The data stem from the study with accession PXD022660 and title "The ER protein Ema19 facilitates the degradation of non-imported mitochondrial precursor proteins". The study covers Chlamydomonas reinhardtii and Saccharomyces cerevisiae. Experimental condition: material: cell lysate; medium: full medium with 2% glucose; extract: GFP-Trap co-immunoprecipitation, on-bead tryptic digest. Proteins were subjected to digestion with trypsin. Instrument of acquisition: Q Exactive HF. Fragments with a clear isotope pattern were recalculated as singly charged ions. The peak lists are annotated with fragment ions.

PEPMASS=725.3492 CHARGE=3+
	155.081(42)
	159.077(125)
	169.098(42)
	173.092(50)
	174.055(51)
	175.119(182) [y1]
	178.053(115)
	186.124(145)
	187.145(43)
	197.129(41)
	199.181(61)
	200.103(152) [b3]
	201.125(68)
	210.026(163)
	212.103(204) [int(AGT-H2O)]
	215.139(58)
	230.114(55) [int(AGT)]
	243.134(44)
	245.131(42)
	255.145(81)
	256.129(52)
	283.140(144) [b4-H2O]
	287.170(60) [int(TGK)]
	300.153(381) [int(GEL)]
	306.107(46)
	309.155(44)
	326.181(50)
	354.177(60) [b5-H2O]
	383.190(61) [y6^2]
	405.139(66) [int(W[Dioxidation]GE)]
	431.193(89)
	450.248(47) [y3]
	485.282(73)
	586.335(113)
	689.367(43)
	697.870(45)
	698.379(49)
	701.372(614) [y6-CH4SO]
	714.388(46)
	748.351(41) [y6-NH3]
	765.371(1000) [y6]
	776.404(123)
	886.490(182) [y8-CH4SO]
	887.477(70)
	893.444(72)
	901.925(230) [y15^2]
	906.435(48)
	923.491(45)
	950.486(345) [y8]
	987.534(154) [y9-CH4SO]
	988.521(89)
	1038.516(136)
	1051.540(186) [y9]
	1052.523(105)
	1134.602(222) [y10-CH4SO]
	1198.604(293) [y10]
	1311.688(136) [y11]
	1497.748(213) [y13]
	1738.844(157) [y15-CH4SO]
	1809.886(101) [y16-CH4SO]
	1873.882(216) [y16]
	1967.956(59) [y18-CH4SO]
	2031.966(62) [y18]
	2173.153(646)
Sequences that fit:
#1 AAGTASW[Dioxidation]GELFTGKPAM[Oxidation]FQR - fairly confident
Mods: dioxidation on W7 and oxidation on M17
Elemental formula: C96H144N26O30S
Matched intensity: 64%
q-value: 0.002
Protein: Low-affinity glucose transporter HXT1 (HXT1, P32465)
Location: 305-324
Species: Saccharomyces cerevisiae
Measured neutral mass: 2173.026 Da
Order not fixed by the main ion series: S6-W7, G8-E9, G13-K14, P15-M17, F18-Q19